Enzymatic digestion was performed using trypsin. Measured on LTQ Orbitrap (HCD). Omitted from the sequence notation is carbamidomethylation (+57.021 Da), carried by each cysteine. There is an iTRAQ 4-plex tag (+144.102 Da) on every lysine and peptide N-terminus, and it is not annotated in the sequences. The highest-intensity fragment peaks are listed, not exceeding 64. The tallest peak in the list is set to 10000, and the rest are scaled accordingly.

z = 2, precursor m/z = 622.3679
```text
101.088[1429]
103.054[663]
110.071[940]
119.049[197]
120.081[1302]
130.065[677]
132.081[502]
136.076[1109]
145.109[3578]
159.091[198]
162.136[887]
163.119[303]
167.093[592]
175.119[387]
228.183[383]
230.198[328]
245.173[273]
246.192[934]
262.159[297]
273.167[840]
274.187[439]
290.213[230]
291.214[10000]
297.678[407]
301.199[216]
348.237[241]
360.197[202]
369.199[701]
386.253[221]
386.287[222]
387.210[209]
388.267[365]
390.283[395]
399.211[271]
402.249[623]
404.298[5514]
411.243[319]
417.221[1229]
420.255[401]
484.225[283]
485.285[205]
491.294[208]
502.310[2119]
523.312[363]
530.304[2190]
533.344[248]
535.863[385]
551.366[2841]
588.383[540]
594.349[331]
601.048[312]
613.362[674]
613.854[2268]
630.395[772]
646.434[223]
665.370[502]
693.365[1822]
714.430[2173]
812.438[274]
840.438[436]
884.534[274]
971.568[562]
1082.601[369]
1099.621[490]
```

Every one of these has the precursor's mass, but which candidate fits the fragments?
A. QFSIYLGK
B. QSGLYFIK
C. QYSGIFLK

B
Matched b and y ions stand at 4 for A, 12 for B and 7 for C.

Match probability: 0.99
Fragment matches:
mz,ion
291.214,y1
404.298,y2
145.109,cleaved tag
551.366,y3
613.854,parent-NH3²⁺
530.304,b4
714.430,y4
502.310,a4
693.365,b5
120.081,immonium F
417.221,b3
136.076,immonium Y
273.167,b1
613.362,parent-H2O²⁺
971.568,y7
665.370,a5
274.187,y1-NH3
840.438,b6
812.438,a6
884.534,y6
245.173,a1
399.211,b3-H2O
386.287,y2-H2O
360.197,b2